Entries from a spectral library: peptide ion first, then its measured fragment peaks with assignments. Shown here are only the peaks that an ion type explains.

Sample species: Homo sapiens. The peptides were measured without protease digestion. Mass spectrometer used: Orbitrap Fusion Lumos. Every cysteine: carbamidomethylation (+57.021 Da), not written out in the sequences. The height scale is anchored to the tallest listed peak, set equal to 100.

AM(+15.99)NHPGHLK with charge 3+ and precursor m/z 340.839
110.071	78	immonium H
129.102	78	y(1)-H2O
130.086	22	y(1)-NH3
147.113	33	y(1)
260.196	10	y(2)
292.140	32	internal HPG
308.171	42	internal GHL
397.255	9	y(3)
399.144	7	internal M(+15.99)NH
405.224	20	internal PGHL
454.276	20	y(4)
551.329	100	y(5)
688.386	15	y(6)
802.426	7	y(7)
ID confidence: very high

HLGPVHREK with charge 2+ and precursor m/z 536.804
110.071	5	immonium H
129.102	21	y(1)-H2O
147.113	1	y(1)
223.155	11	a(2)
251.150	17	b(2)
290.161	1	b(3)-H2O
308.171	2	b(3)
569.315	1	y(4)
765.437	6	y(6)
805.434	2	y(7)-NH3
822.459	43	y(7)
926.495	2	b(8)
935.543	16	y(8)
1072.600	100	precursor
ID confidence: very high

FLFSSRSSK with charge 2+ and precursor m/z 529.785
120.081	14	immonium F
129.102	22	y(1)-H2O
147.112	2	y(1)
233.164	30	a(2)
261.159	13	b(2)
564.309	5	y(5)
651.341	22	y(6)
780.396	3	y(7)-H2O
781.389	3	y(7)-NH3
798.409	100	y(7)
911.493	21	y(8)
1058.561	90	precursor
ID confidence: very high